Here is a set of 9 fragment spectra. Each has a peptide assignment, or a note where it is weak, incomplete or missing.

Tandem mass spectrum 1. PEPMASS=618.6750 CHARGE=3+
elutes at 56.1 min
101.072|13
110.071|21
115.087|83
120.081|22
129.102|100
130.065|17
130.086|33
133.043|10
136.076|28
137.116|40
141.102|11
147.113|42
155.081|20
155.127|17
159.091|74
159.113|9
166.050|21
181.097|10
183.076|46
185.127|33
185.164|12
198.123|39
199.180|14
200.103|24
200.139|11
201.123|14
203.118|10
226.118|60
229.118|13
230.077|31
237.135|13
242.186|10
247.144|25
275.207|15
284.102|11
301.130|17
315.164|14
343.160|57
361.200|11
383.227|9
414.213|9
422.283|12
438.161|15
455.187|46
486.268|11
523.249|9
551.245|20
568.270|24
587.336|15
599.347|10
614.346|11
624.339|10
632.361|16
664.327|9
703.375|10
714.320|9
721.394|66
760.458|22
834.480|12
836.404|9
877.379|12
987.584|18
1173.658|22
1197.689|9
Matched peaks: y1 = 147.113, y2 = 275.207, y5 = 632.361, y6 = 760.458, y8 = 987.584, y9 = 1173.658, y9++ = 587.336, b2 = 226.118, b4 = 455.187, b5 = 568.270, y1-H2O = 129.102, y1-NH3 = 130.086, y5-H2O = 614.346, b4-NH3 = 438.161, b5-NH3 = 551.245, b6-NH3 = 664.327, a2 = 198.123, internal NDL = 343.160, internal IWN = 414.213, immonium Q = 101.072, immonium W = 159.091
Peptide call: (+26.02)-AQNDLIWNIKDELKK
Confidence in the match: 45%
Alternatives: -

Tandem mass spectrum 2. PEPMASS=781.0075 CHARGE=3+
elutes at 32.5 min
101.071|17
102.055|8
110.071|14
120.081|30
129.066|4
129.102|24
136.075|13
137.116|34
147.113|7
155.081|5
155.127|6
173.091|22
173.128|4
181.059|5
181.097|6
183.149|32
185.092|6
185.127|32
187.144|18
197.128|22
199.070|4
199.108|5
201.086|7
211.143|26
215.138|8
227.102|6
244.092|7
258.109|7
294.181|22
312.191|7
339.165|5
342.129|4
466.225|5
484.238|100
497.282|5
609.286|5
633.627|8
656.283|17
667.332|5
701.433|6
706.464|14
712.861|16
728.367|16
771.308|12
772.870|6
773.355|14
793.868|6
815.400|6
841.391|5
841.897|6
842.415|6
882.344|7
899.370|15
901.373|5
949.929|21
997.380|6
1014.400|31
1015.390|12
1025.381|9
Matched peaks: y1 = 185.127, y4 = 484.238, y6 = 656.283, y7 = 771.308, y8 = 899.370, y9 = 1014.400, b2 = 215.138, b3 = 312.191, y3-H2O++ = 185.092, y4-H2O = 466.225, y8-NH3 = 882.344, b2-H2O = 197.128, b3-H2O = 294.181, a2 = 187.144, internal PED = 342.129, immonium Q = 101.071, immonium E = 102.055
Peptide call: LTPLPEDNSM(+15.99)NVDQDGDPSDR(+10.01)
Confidence in the match: 85%
Alternatives: -
Modifications: oxidation on M10 and a heavy SILAC label on R21
Theoretical neutral mass: 2340.0051 Da
Intensity explained: 42%
Backbone bonds with an ion: 8 of 20
Order not shown by the fragments: L1-T2, L4-V12, G16-D17, P18-D20

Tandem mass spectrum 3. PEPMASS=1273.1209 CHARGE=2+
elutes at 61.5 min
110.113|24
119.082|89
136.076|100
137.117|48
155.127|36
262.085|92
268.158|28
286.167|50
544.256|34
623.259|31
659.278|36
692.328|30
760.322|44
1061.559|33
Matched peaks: y1 = 155.127, y2 = 286.167, y4 = 544.256, y5 = 659.278, y6 = 760.322, b2 = 262.085, y1-H2O = 137.117, y2-H2O = 268.158, b12-H2O++ = 692.328, immonium Y = 136.076
Peptide call: TC(+57.02)YPLESR(+10.01)PSLSLGTITDEEMK(+8.01)
Confidence in the match: 90%
Alternatives: -
Modifications: carbamidomethylation on C2, a heavy SILAC label on R8 and a heavy SILAC label on K22
Theoretical neutral mass: 2544.2207 Da
Intensity explained: 74%
Backbone bonds with an ion: 6 of 21
Order not shown by the fragments: T1-C2, Y3-I16

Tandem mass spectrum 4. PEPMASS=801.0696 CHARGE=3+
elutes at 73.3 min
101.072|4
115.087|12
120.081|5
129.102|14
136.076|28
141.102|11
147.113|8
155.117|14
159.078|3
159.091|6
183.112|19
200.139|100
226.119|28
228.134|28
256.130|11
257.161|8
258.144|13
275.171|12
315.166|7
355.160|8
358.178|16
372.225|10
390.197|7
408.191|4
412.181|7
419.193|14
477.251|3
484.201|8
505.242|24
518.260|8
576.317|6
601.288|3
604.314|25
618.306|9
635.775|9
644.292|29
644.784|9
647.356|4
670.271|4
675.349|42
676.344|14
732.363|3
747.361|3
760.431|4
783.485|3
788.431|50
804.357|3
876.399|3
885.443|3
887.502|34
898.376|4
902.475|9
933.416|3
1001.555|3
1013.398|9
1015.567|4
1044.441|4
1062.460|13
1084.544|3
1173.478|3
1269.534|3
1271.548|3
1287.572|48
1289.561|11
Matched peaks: y1 = 147.113, y2 = 275.171, y3 = 390.197, y5 = 618.306, y6 = 747.361, y7 = 933.416, y8 = 1062.460, y10 = 1287.572, y10++ = 644.292, b2 = 228.134, b6 = 732.363, b8 = 902.475, b9 = 1015.567, y1-H2O = 129.102, y2-H2O = 257.161, y2-NH3 = 258.144, y5-NH3 = 601.288, y8-H2O = 1044.441, y9-NH3 = 1173.478, y10-NH3++ = 635.775, b8-NH3 = 885.443, a2 = 200.139, internal PQ = 226.119, internal PQE = 355.160, internal PPY = 358.178, internal PYF = 408.191, internal PPYF = 505.242, internal PPYFV = 604.314, internal PQEE(+57.02)E = 670.271, internal PPYFVA = 675.349, immonium Q = 101.072, immonium F = 120.081, immonium Y = 136.076
Peptide call: NIPPYFVALVPQEE(+57.02)ELDDQK
Confidence in the match: 40%
Alternatives: NIPPYFVALVPQE(+57.02)EELDDQK [25%]; NIPPYFVALVPQEEE(+57.02)LDDQK [10%]
These differ only in where the modification sits.

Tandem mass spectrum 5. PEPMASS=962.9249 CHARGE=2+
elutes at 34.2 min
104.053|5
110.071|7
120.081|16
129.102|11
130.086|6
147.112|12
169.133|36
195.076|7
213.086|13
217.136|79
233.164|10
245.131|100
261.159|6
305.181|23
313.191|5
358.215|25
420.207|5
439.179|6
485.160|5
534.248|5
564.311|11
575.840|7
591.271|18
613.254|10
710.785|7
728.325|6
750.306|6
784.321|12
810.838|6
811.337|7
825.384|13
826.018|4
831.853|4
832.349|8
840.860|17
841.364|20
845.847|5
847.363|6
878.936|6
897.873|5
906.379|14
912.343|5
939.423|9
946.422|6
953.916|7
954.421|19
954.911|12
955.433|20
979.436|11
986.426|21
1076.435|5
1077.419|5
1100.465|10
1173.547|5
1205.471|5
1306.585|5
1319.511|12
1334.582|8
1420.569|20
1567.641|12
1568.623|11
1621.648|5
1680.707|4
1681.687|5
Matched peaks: y1 = 147.112, y3 = 305.181, y4 = 420.207, y5 = 534.248, y6 = 591.271, y7 = 728.325, y8 = 825.384, y9 = 939.423, y10 = 1076.435, y11 = 1205.471, y12 = 1319.511, y13 = 1420.569, y13++ = 710.785, y14 = 1567.641, y14++ = 784.321, y15 = 1680.707, y15++ = 840.860, y16++ = 906.379, b2 = 245.131, b3 = 358.215, b8 = 986.426, b9 = 1100.465, b11 = 1334.582, b14++ = 810.838, y1-H2O = 129.102, y1-NH3 = 130.086, y15-H2O++ = 831.853, y15-NH3++ = 832.349, y16-NH3++ = 897.873, b15-NH3++ = 845.847, a2 = 217.136, a11 = 1306.585, parent-H2O++ = 953.916, parent-NH3++ = 954.421, internal LF-CO = 233.164, internal LF = 261.159, immonium M = 104.053, immonium H = 110.071, immonium F = 120.081, b14++ 13C = 811.337, y15++ 13C = 841.364
Peptide call: IMLFTNEDNPHGNDSAK with a sodium ion in place of a proton (+21.982 Da) (unlocalised)
Confidence in the match: 90%
Alternatives: -

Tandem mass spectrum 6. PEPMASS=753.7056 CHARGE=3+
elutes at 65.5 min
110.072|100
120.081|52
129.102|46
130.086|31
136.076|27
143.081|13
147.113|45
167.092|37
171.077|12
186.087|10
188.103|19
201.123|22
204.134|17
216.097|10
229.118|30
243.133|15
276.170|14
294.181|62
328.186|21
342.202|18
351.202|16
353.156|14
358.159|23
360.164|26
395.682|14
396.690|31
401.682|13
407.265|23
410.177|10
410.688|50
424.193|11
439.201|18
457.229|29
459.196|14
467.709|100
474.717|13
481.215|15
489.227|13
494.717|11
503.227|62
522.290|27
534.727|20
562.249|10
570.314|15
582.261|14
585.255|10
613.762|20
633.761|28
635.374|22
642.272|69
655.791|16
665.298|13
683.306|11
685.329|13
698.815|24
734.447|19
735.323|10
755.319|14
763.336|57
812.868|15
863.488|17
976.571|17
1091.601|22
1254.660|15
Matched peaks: y1 = 147.113, y2 = 294.181, y3 = 407.265, y3++ = 204.134, y4 = 522.290, y5 = 635.374, y6 = 734.447, y7 = 863.488, y8 = 976.571, y9 = 1091.601, y10 = 1254.660, b2 = 216.097, b3 = 410.177, b4 = 481.215, b5 = 582.261, b6 = 683.306, b7++ = 410.688, b8++ = 467.709, b9++ = 503.227, b11++ = 642.272, b12++ = 698.815, b13++ = 763.336, b14++ = 812.868, y1-H2O = 129.102, y1-NH3 = 130.086, y2-H2O = 276.170, b6-H2O = 665.298, b7-H2O++ = 401.682, b8-NH3++ = 459.196, b9-NH3++ = 494.717, b11-NH3++ = 633.761, a2 = 188.103, internal NA = 186.087, internal DL-CO = 201.123, internal DL = 229.118, internal LE = 243.133, internal VID = 328.186, internal LEV = 342.202, internal THN = 353.156, internal DLE = 358.159, internal THNA = 424.193, internal DLEV = 457.229, immonium H = 110.072, immonium F = 120.081, immonium Y = 136.076
Peptide call: NTH(+57.02)ATTHNAYDLEVIDIFK
Confidence in the match: 70%
Alternatives: -

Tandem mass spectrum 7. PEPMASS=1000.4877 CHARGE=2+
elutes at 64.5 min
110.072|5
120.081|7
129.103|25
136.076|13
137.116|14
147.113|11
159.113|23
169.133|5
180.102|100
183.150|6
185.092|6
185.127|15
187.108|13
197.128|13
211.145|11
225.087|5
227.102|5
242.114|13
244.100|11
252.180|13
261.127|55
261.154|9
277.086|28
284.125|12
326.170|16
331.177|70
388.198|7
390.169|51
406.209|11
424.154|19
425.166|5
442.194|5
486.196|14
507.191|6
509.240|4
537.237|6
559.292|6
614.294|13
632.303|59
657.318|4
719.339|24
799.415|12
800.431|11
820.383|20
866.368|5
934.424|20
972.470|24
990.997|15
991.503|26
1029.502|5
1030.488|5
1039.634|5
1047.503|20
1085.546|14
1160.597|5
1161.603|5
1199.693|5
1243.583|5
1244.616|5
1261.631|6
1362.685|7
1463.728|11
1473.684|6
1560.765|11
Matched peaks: y1 = 147.113, y3 = 406.209, y5 = 632.303, y6 = 719.339, y7 = 820.383, y8 = 934.424, y9 = 1047.503, y10 = 1160.597, y11 = 1261.631, y12 = 1362.685, y13 = 1463.728, b2 = 261.127, b3 = 390.169, b4 = 537.237, y1-H2O = 129.103, y2-H2O = 331.177, y3-H2O = 388.198, y5-H2O = 614.294, y9-H2O = 1029.502, y9-NH3 = 1030.488, y11-NH3 = 1244.616, b2-CH4SO = 197.128, b3-CH4SO = 326.170, a4 = 509.240, internal PEG = 284.125, internal M(+15.99)EF = 424.154, internal PEGW(+15.99) = 486.196, immonium F = 120.081, y10 13C = 1161.603
Peptide call: IM(+15.99)EFTTTLLNTSPEGW(+15.99)K
Confidence in the match: 75%
Alternatives: -

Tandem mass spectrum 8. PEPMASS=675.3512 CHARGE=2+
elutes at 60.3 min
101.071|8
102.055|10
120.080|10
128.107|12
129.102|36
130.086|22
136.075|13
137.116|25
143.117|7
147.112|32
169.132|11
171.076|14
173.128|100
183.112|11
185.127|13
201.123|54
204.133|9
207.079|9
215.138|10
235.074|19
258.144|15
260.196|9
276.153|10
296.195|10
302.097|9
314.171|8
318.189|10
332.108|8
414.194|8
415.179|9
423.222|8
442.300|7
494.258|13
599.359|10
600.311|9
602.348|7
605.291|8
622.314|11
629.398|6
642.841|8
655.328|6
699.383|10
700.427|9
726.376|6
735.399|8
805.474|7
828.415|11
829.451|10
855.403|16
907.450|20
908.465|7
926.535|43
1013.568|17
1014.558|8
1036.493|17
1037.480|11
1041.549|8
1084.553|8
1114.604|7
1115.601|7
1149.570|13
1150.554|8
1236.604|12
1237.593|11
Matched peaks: y1 = 147.112, y2 = 276.153, y3 = 423.222, y4 = 494.258, y5 = 622.314, y6 = 735.399, y7 = 907.450, y8 = 1036.493, y9 = 1149.570, y10 = 1236.604, b2 = 201.123, y1-H2O = 129.102, y1-NH3 = 130.086, y2-H2O = 258.144, y5-NH3 = 605.291, b2-H2O = 183.112, b3-H2O = 296.195, a2 = 173.128, internal ED(+57.02) = 302.097, internal D(+57.02)IQ = 414.194, internal LED(+57.02) = 415.179, immonium Q = 101.071, immonium E = 102.055, immonium F = 120.080
Peptide call: ISLED(+57.02)IQAFEK
Confidence in the match: 75%
Alternatives: -

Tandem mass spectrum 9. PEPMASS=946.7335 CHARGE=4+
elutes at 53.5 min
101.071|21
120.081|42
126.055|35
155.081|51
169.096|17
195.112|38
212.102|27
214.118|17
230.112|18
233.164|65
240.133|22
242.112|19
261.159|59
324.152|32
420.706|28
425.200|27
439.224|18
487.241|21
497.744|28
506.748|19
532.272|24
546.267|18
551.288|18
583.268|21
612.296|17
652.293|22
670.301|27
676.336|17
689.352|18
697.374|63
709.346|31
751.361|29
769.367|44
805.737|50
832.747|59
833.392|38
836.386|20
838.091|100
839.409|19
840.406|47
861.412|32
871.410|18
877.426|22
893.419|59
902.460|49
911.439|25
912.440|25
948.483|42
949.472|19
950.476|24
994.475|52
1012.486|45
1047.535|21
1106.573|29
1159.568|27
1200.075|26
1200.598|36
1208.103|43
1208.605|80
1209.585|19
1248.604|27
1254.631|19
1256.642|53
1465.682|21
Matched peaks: y4 = 487.241, y6 = 697.374, y10 = 1106.573, y13++ = 676.336, y18++ = 902.460, y24++ = 1159.568, y25++ = 1208.103, y25+++ = 805.737, y26++ = 1256.642, y26+++ = 838.091, b2 = 261.159, b9-H2O = 912.440, b13-H2O = 1254.631, a2 = 233.164, internal ASA-H2O = 212.102, internal ASA = 230.112, internal APA = 240.133, internal PPE = 324.152, internal PPET = 425.200, internal PPETSA = 583.268, immonium F = 120.081, y25++ 13C = 1208.605
Peptide call: IFPPETSASVAATPPPSTASAPAAVNSSASADK(+8.01)PLSNMK(+8.01)
Confidence in the match: 60%
Alternatives: -

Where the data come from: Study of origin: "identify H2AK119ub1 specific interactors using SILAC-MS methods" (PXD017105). The sample comes from Homo sapiens. Sample conditions: strain: HEK293T; material: nuclear extract pull-down; extract: mononucleosome pull-down, in-gel digest; bait: H2AK119ub1 mononucleosome and unmodified H2A mononucleosome mixed. Peptides were generated by digestion with trypsin. Tandem mass spectra were obtained on Q Exactive by means of HCD fragmentation.